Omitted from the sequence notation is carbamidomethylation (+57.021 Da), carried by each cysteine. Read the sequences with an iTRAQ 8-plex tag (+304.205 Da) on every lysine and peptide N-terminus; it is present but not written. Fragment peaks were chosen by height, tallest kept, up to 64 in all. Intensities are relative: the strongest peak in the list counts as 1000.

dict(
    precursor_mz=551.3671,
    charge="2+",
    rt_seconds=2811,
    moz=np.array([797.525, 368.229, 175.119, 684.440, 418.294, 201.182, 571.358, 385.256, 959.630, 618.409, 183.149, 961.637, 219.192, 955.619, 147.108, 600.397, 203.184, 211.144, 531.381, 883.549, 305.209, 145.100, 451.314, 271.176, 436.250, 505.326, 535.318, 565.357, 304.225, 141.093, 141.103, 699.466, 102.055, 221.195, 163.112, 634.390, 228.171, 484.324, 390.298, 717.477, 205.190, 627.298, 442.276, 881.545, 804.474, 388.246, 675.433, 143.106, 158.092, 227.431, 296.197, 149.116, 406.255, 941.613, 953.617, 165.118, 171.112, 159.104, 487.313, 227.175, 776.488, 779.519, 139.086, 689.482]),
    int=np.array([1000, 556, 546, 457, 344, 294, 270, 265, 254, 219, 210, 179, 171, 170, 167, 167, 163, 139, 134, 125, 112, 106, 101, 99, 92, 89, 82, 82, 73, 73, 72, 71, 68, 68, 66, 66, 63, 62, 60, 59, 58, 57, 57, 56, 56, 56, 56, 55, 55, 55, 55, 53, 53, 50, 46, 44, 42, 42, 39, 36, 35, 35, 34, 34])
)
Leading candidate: LLSVPLR (confidence 95%)
Modifications: only the fixed ones
Elemental formula: C44[13C]7H92N13[15N]O12
Precursor mass error: -2.5 ppm
Cleavages seen: 5 of 6
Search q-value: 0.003
Protein: Apoptosis-associated speck-like protein containing a CARD (PYCARD, A0A0A7MD22)
Protein's organism: Capra hircus
Residues whose order the peaks leave open: P5-L6
Labelled peaks:
175.119,y1+
385.256,y3+
484.324,y4+
571.358,y5+
684.440,y6+
418.294,b1+
531.381,b2+
618.409,b3+
717.477,b4+
158.092,y1-NH3+
271.176,y2-NH3+
368.229,y3-NH3+
600.397,b3-H2O+
699.466,b4-H2O+
390.298,a1+
689.482,a4+

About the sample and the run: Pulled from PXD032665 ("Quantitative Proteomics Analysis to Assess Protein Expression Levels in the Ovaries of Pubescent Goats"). Species: Capra hircus. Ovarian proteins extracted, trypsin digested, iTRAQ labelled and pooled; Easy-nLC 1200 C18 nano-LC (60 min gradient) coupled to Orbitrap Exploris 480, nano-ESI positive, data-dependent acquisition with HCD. The protease used was trypsin.